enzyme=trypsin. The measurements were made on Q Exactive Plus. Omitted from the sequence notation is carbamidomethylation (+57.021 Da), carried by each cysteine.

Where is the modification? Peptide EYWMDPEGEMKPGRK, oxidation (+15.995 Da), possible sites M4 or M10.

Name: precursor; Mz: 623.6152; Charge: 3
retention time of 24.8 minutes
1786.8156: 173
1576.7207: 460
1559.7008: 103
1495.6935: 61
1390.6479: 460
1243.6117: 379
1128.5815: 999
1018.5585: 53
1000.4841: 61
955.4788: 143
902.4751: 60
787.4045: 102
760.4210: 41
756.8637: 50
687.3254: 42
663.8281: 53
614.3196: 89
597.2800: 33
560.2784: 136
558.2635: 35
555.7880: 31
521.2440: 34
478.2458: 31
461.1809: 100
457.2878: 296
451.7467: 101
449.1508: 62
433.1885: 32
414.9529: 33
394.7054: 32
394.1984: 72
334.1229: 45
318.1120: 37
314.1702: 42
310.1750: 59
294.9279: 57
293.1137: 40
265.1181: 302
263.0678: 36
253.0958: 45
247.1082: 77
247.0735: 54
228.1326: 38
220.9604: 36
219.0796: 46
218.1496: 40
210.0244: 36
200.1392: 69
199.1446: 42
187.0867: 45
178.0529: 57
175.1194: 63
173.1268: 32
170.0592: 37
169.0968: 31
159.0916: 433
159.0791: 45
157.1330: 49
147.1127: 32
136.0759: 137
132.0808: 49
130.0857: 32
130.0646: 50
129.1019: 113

The site is M4, and the peptide is written EYWM[Oxidation]DPEGEMKPGRK. There is a fit between y8++ at 451.7467, y10 at 1128.5815 and y11 at 1243.6117 and M4, and none between y8++ at 451.7467, y10 at 1128.5815 and y11 at 1243.6117 and M10.

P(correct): 99%
Annotation: 129.10 is y1-H2O, 130.09 is y1-NH3, 136.08 is imm Y, 147.11 is y1, 159.09 is imm W, 263.07 is internal-M[Oxidation]D, 265.12 is a2, 293.11 is b2, 318.11 is internal-GEM, 334.12 is internal-WM[Oxidation], 449.15 is internal-WM[Oxidation]D, 451.75 is y8++, 457.29 is y4, 461.18 is b3-H2O, 555.79 is y10-H2O++, 1128.58 is y10, 1243.61 is y11, 1390.65 is y12, 1559.70 is y13-NH3, 1576.72 is y13